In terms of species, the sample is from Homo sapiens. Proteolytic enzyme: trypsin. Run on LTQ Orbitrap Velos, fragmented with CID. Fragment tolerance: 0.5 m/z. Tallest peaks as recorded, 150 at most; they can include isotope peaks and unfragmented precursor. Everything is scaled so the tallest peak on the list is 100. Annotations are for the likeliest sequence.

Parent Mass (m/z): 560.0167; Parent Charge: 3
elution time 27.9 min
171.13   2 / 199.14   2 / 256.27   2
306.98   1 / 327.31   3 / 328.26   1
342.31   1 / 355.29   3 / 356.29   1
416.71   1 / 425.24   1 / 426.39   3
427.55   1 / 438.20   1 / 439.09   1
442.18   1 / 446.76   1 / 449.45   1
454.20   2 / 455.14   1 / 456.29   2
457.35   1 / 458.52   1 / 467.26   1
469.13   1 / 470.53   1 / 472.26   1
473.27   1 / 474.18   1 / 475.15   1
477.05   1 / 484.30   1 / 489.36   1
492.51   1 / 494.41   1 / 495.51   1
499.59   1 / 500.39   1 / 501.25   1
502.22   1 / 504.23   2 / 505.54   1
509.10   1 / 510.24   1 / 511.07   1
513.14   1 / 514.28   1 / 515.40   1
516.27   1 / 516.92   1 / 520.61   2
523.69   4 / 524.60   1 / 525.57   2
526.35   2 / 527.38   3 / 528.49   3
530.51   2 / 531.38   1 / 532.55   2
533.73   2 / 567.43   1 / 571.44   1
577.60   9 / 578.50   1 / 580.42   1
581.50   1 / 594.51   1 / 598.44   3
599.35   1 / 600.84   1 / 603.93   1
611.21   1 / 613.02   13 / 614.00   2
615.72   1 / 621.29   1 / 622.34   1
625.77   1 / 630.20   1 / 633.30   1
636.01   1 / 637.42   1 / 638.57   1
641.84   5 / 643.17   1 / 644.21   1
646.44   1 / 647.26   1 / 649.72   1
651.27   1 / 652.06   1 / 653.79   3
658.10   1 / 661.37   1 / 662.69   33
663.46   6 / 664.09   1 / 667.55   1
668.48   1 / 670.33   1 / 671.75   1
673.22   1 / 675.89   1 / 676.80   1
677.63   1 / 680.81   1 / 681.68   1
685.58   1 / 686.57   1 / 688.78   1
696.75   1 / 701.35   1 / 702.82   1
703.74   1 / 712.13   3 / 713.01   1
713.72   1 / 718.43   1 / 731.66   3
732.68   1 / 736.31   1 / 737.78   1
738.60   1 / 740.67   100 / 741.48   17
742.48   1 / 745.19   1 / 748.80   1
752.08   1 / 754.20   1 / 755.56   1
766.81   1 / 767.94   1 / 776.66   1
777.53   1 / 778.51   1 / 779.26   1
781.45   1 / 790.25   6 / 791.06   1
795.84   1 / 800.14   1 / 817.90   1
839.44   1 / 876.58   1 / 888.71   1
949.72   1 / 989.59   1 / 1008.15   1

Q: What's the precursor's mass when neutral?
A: It comes to 1677.028 Da, via (m/z − 1.00728) × 3.

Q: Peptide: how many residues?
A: 17 amino acid residues.

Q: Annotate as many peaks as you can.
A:
171.13 a2
199.14 b2
327.31 a4
426.39 a5
577.60 y11^2
598.44 y5
599.35 y5 isotope
613.02 y12^2
662.69 y13^2
712.13 y14^2
731.66 y15-H2O^2
740.67 y15^2
790.25 y16^2

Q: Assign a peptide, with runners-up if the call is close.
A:
* VVGVVAGGGRIDKPILK (99%)

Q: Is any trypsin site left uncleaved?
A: After R10; 1 in total.

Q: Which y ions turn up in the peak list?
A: y5, y11, y12, y13, y14, y15 and y16.

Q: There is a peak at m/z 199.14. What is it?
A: Ion: b2. m/z: 199.14. Corresponds to the first 2 residues (VV), charge 1+.

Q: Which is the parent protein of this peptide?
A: Large ribosomal subunit protein uL2 (RPL8, P62917), residues 165 to 181.